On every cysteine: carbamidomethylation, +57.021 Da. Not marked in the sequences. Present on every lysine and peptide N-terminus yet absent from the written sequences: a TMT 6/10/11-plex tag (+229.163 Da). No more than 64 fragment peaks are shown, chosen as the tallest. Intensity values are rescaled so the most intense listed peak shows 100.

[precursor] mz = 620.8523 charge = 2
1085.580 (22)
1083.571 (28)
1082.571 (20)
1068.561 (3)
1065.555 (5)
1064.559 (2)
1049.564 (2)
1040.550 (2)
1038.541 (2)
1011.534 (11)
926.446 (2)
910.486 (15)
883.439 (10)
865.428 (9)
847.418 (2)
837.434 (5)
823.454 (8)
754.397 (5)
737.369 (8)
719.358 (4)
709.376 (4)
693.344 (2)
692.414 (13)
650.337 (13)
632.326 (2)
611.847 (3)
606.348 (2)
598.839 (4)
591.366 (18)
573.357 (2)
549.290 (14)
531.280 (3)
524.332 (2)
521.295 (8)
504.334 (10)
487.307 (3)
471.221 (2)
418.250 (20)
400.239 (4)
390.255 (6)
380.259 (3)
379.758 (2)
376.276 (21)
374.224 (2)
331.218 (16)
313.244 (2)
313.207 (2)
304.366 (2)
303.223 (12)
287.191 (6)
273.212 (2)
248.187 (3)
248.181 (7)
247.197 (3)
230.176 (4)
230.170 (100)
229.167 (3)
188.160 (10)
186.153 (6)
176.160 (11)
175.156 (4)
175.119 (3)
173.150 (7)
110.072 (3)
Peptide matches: {"TSMTSQK": 0.99}
Molecular formula: C46[13C]8H95N11[15N]2O17S | Calculated mass: 1239.6899 Da | Precursor error: +0.1 ppm | Share of listed intensity explained: 60% | Backbone bonds with an ion: 6 of 6 | Protein: Transforming acidic coiled-coil-containing protein 1 (TACC1, O75410) | Organism: Homo sapiens | Measured neutral mass: 1239.690 Da | Stretches of unproven order: none
Peak identities: y1 at 376.276, y2 at 504.334, y3 at 591.366, y4 at 692.414, y5 at 823.454, y6 at 910.486, b1 at 331.218, b2 at 418.250, b3 at 549.290, b4 at 650.337, b5 at 737.369, b6 at 865.428, y2-NH3 at 487.307, y3-H2O at 573.357, b2-H2O at 400.239, b3-H2O at 531.280, b4-H2O at 632.326, b5-H2O at 719.358, b6-H2O at 847.418, a1 at 303.223, a2 at 390.255, a3 at 521.295, a5 at 709.376, a6 at 837.434, precursor-H2O²⁺ at 611.847, tag ion at 230.170

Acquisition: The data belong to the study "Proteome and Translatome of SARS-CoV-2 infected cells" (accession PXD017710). The biological material was derived from Homo sapiens. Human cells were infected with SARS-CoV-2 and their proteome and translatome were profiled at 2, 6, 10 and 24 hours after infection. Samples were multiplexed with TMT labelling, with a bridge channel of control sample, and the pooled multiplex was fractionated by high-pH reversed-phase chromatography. Sample details: run type: fraction series; material: cells; fraction: 5. The digesting enzyme was trypsin. Peptides were fragmented with HCD and the spectra were recorded on Q Exactive HF.